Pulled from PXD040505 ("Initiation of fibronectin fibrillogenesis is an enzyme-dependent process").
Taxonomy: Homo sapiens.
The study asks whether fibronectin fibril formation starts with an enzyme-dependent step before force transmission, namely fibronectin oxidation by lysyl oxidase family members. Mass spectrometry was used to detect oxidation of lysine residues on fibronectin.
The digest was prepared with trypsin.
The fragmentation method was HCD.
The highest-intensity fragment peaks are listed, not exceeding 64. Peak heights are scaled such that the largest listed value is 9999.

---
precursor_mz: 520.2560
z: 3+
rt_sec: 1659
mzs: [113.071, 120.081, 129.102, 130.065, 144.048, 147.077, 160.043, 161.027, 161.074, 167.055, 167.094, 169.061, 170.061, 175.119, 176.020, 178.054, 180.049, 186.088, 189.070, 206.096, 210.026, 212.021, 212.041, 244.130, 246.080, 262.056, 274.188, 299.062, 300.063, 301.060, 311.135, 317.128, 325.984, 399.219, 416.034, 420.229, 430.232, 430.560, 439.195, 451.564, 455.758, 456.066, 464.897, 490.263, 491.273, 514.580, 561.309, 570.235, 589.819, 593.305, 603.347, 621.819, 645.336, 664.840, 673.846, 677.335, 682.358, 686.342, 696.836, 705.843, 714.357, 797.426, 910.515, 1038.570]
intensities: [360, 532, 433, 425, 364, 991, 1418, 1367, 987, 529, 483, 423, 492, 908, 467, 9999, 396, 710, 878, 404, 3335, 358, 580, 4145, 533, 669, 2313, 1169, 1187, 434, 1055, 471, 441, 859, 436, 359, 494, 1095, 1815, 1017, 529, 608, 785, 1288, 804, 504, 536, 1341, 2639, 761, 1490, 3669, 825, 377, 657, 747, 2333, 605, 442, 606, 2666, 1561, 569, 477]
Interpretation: MGQGM[Oxidation]GAIH[Carbamidomethyl]LSEVR
Assignment confidence: 90%
Bonds covered: 12 of 13
Source protein: Lysyl oxidase homolog 3 (LOXL3, P58215)
Position in protein: 362-375
Organism: Homo sapiens
Measured neutral mass: 1557.746 Da
Order not fixed by the main ion series: S11-E12
Peak assignments: 161.07 = a2, 175.12 = y1, 189.07 = b2, 274.19 = y2, 317.13 = b3, 399.22 = y6++, 455.76 = y7++, 490.26 = y4, 491.27 = y8++, 514.58 = precursor-NH3+++, 561.31 = y10-CH4SO++, 589.82 = y11-CH4SO++, 593.31 = y10++, 603.35 = y5, 621.82 = y11++, 677.34 = y12-NH3++, 682.36 = y13-CH4SO++, 705.84 = y13-NH3++, 714.36 = y13++, 797.43 = y6, 910.52 = y7, 1038.57 = y9